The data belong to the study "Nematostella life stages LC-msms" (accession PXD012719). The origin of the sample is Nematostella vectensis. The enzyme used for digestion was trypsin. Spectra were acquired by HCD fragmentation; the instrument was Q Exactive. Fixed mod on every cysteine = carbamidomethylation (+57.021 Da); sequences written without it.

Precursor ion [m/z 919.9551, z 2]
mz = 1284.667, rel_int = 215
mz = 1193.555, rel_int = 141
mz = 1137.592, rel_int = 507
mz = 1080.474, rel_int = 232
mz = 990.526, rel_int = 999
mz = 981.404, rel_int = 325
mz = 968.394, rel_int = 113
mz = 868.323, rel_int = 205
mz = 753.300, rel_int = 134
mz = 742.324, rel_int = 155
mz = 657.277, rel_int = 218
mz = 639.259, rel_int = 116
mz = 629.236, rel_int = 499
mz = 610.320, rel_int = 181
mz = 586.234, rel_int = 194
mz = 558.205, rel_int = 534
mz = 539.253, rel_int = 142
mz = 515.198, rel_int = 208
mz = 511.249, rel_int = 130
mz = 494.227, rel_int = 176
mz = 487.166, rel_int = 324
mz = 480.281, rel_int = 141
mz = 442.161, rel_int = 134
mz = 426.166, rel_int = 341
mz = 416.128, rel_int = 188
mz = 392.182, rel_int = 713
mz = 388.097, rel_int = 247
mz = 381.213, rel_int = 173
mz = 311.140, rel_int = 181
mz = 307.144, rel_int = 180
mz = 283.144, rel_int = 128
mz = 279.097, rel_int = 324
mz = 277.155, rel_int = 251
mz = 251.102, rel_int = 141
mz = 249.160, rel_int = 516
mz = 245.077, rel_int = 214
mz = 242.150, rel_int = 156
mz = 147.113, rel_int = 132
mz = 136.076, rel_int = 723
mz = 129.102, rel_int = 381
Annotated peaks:
  990.53 y9
  136.08 Imm-Y
  392.18 b3
  249.16 a2
  1137.59 y10
  129.10 y1-18
  426.17 int. DYF
  277.16 b2
  1284.67 y11
  610.32 int. PENGLV
  381.21 y3
  480.28 y4
  442.16 int. YDY
  147.11 y1
  511.25 int. PENGL
Candidates:
1. LYDYFFPENGLVAYK | high, 99%
Mods: none | Molecular formula: C91H123N17O24 | Mass error: +1.6 ppm | Share of listed intensity explained: 50% | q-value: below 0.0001 | Taxon: Nematostella vectensis | Neutral mass: 1837.896 Da